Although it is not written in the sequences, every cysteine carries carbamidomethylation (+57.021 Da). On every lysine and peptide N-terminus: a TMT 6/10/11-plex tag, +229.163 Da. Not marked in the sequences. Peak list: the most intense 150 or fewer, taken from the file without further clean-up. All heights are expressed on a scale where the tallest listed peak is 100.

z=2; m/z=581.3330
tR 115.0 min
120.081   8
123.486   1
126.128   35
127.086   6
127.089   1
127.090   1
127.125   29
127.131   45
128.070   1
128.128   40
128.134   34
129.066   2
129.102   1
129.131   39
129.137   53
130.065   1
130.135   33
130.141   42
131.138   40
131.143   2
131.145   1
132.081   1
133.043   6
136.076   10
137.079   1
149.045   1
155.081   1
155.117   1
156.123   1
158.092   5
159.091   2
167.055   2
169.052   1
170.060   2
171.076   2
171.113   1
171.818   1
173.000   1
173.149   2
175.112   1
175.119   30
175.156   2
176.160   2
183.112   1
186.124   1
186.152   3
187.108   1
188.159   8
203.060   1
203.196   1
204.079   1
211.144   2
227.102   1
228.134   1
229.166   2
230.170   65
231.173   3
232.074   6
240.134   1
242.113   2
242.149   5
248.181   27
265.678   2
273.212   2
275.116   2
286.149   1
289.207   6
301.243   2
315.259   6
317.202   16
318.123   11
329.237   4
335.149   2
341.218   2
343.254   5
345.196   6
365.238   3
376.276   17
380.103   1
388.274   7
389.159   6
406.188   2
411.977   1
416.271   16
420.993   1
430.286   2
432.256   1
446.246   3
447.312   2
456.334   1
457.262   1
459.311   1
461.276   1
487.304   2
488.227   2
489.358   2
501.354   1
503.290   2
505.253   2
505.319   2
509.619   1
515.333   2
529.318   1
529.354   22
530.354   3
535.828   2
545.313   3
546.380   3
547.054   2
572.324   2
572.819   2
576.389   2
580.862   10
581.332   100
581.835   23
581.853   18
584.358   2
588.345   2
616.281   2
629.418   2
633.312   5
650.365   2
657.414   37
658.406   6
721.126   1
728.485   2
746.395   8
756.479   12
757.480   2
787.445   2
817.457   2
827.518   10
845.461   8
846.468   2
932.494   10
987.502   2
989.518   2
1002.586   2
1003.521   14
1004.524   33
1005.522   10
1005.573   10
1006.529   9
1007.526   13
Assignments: 175.119 y1 +R, 335.149 y2 +C, 406.188 y3 +A, 505.253 y4 +V, 633.312 y5 +Q, 746.395 y6 +L, 845.461 y7 +V, 317.202 b1 +S, 416.271 b2 +V, 529.354 b3 +L, 657.414 b4 +Q, 756.479 b5 +V, 827.518 b6 +A, 158.092 y1-NH3, 318.123 y2-NH3, 389.159 y3-NH3, 488.227 y4-NH3, 616.281 y5-NH3, 289.207 a1, 388.274 a2, 501.354 a3, 629.418 a4, 728.485 a5, 572.324 precursor-H2O^2, 572.819 precursor-NH3^2, 581.332 precursor^2, 341.218 int(VLQ), 133.043 imm C(cam), 230.170 intact tag, 126.128 tag reporter, 127.125 tag reporter, 127.131 tag reporter, 128.128 tag reporter, 128.134 tag reporter, 129.131 tag reporter, 129.137 tag reporter, 130.135 tag reporter, 130.141 tag reporter, 131.138 tag reporter, 131.143 tag reporter, 131.145 tag reporter, 231.173 intact tag iso1, 530.354 b3 iso1, 581.835 precursor^2 iso1, 757.480 b5 iso1, 846.468 y7 iso1
Leading candidate: SVLQVACR, confident, 99%
PTMs: only the fixed ones
Elemental formula: C46[13C]4H89N14[15N]O14S
Calculated mass: 1160.6539 Da
Intensity explained: 69%
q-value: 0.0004
Protein: Serine/threonine-protein kinase VRK3 (VRK3, Q8IV63)
Residues: 282-289
Precursor neutral mass: 1160.651 Da
Residues whose order the peaks leave open: none

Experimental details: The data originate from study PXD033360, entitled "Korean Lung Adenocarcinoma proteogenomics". Biological source: Homo sapiens. Recorded for this sample: material: lung tissue; clinical group: never-smoker lung adenocarcinoma without EGFR or ALK alteration; extract: tryptic peptides, high-pH reversed-phase fraction, global proteome; fraction: 9. Cleaved with trypsin. The instrument in this experiment was Q Exactive; ions were fragmented by HCD.